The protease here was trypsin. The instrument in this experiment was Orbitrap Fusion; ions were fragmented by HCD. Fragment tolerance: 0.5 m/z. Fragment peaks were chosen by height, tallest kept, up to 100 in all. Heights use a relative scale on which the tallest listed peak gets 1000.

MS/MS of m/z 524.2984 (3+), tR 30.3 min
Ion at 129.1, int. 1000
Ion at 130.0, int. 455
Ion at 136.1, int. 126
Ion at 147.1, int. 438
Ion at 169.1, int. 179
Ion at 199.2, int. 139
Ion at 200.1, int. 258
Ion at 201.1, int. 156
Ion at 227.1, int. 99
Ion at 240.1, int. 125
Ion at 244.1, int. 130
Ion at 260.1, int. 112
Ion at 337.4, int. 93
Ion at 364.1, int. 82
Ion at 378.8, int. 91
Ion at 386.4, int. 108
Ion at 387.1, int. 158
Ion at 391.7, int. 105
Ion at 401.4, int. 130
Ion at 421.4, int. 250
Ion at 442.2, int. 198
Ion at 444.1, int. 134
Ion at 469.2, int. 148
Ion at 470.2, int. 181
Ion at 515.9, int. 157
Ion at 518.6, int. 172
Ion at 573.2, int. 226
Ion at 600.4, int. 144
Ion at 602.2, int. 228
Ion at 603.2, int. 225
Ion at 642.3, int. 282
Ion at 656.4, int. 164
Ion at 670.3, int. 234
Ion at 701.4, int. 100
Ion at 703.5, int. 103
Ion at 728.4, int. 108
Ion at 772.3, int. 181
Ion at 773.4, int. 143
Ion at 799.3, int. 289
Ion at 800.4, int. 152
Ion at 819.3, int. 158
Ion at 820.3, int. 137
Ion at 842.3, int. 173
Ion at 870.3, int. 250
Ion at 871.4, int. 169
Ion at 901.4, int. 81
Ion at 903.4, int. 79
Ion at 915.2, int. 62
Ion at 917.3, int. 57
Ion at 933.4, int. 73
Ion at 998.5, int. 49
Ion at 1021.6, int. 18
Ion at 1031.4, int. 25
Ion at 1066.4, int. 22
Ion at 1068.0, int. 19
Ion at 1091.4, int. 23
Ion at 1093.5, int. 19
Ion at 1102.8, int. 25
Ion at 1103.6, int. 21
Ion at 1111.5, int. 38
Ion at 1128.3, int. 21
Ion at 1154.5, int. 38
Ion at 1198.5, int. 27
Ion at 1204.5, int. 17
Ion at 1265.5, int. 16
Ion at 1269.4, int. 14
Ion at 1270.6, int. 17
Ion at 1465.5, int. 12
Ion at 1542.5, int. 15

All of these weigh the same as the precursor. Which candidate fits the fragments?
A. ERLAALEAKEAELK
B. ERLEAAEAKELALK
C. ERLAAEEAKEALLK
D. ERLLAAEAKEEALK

Pick C, ERLAAEEAKEALLK. Matched b and y ions per candidate: 8 for A, 14 for B, 17 for C and 6 for D.

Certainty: secure
Fragment matches:
y1: 147.1
y2: 260.1
y4: 444.1
y5: 573.2
y6: 701.4
y7: 772.3
y7 2+: 387.1
y8: 901.4
y9 2+: 515.9
b3 2+: 200.1
b4: 470.2
b6: 670.3
b7: 799.3
b8: 870.3
b9: 998.5
b11: 1198.5
b12 2+: 656.4
y1-H2O: 129.1
y11-H2O: 1154.5
a4 or y8-H2O 2+: 442.2
parent-H2O 3+: 518.6
b7 13C: 800.4
b8 13C: 871.4